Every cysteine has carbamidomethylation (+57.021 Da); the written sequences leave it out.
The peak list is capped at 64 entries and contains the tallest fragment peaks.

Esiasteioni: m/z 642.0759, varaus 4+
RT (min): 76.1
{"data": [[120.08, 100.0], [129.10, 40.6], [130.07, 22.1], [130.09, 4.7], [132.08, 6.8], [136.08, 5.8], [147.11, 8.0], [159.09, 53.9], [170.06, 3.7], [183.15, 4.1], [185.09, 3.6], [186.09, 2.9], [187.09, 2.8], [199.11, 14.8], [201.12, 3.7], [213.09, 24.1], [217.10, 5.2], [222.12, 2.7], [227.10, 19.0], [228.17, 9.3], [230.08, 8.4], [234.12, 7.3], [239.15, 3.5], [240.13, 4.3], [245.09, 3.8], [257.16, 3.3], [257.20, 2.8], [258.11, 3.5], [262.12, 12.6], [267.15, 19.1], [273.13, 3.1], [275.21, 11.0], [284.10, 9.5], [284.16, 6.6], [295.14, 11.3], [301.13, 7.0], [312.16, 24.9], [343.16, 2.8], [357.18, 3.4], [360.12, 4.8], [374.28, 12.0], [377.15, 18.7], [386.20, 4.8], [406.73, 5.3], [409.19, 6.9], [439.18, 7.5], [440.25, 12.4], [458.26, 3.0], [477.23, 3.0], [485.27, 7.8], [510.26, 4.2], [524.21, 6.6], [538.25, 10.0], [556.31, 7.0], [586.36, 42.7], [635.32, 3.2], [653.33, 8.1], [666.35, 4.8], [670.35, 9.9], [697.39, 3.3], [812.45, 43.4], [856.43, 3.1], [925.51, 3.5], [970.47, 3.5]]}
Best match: KQEVANWNFFFNDIPEPDVKK, almost certain, 99%
Modified residues: none
Formula: C120H173N29O34
Precursor error: +1.8 ppm
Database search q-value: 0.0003
Taxon: Treponema denticola
Residues whose order the peaks leave open: K1-Q2, F9-I14, P15-E16, P17-D18
Annotation: b2-H2O^2+ = 120.08, y1-H2O = 129.10, y1-NH3 = 130.09, y1 = 147.11, Imm-W = 159.09, b3-NH3^2+ = 185.09, internal-AN = 186.09, internal-PE-CO = 199.11, internal-PD = 213.09, internal-PE = 227.10, internal-VK = 228.17, internal-ND = 230.08, internal-NF-CO = 234.12, b2-H2O = 239.15, b2-NH3 = 240.13, b2 = 257.16, y2-H2O = 257.20, internal-QE = 258.11, internal-NF = 262.12, internal-FF-CO = 267.15, internal-NW-CO = 273.13, y2 = 275.21, internal-FF = 295.14, internal-NW = 301.13, internal-PDV = 312.16, internal-NDI = 343.16, internal-QEV = 357.18, y3 = 374.28, internal-FND = 377.15, b3 = 386.20, y7^2+ = 406.73, internal-NFF = 409.19, internal-PEPD = 439.18, internal-PDVK = 440.25, b8-NH3^2+ = 477.23, b4 = 485.27, internal-FFND = 524.21, internal-PEPDV = 538.25, b5 = 556.31, y5 = 586.36, b6-NH3 = 653.33, internal-PEPDVK = 666.35, b6 = 670.35, y6-H2O = 697.39, y7 = 812.45, b7 = 856.43, b8 = 970.47

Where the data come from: The analysed material came from Treponema denticola ATCC 35405. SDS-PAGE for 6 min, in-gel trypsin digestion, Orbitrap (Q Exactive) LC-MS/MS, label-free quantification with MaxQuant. The digest was prepared with trypsin. Fragmentation by HCD; spectra measured on Q Exactive.